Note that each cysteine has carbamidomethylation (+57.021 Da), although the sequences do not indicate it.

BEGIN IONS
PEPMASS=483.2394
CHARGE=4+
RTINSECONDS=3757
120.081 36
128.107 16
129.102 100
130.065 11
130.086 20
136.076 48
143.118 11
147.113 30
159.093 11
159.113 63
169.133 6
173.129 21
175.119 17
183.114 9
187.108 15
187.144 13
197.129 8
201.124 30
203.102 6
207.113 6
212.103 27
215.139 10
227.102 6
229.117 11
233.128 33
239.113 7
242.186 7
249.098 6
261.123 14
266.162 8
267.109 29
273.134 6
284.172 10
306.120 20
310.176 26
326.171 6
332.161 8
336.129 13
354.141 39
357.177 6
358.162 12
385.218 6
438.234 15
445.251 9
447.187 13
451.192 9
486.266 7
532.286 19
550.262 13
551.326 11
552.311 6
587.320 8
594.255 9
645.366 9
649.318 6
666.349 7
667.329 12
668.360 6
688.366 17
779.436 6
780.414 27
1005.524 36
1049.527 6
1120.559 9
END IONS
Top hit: HESPVPYADFVTTTTHK (99%)
PTMs: none; Formula: C87H128N22O28; Calculated monoisotopic mass: 1928.9268 Da; Precursor mass error: +0.9 ppm; Intensity explained: 43%; Bonds covered: 12 of 16; Precursor neutral mass: 1928.928 Da; Order not fixed by the main ion series: H1-E2, P6-Y7, D9-V11
Assigned peaks:
y1 147.113
y2 284.172
y3 385.218
y4 486.266
y5 587.320
y6 688.366
y9 1049.527
y10 1120.559
b2 267.109
b3 354.141
b4 451.192
b5 550.262
y1-H2O 129.102
y1-NH3 130.086
y2-H2O 266.162
b2-H2O 249.098
b3-H2O 336.129
a2 239.113
internal PYA 332.161
internal PYAD 447.187
internal PYADF 594.255
F immonium 120.081
Y immonium 136.076

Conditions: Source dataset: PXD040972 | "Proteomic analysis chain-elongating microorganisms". The protease used was trypsin. Instrument and fragmentation method: Q Exactive, HCD.